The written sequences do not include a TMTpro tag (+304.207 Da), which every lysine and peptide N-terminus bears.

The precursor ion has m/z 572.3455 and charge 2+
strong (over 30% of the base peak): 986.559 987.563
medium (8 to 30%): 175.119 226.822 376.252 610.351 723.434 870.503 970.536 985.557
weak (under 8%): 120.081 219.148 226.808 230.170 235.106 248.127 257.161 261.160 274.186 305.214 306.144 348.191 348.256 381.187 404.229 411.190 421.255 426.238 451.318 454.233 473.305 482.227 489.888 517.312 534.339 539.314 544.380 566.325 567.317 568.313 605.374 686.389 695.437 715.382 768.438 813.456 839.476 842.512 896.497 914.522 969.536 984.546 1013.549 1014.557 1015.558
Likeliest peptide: AYALFVR, 99%
Chemical formula: C49[13C]7H87N11[15N]2O12
Monoisotopic mass: 1142.6773 Da
Mass error: -0.7 ppm
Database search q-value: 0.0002
Measured neutral mass: 1142.676 Da
Peak identities: b(4) 723.434; b(3) 610.351; b(1) 376.252; y(1) 175.119; b(5) 870.503; immonium F 120.081; b(2) 539.314; y(3)-NH3 404.229; y(6) 768.438; y(2)-NH3 257.161; whole tag 305.214; y(2) 274.186; y(3) 421.255; int. YAL 348.191; a(4) 695.437; y(5) 605.374; a(1) 348.256; y(4) 534.339; a(5) 842.512; y(4)-NH3 517.312

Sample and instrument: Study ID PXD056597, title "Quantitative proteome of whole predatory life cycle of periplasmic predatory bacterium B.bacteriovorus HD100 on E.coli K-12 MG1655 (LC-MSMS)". This one is from Bdellovibrio bacteriovorus HD100. Experimental condition: strain: HD100 and K-12 MG1655; material: cell pellet; genotype: wild type; medium: Ca/HEPES buffer. Cleavage enzyme: trypsin. Spectra from Orbitrap Fusion Lumos.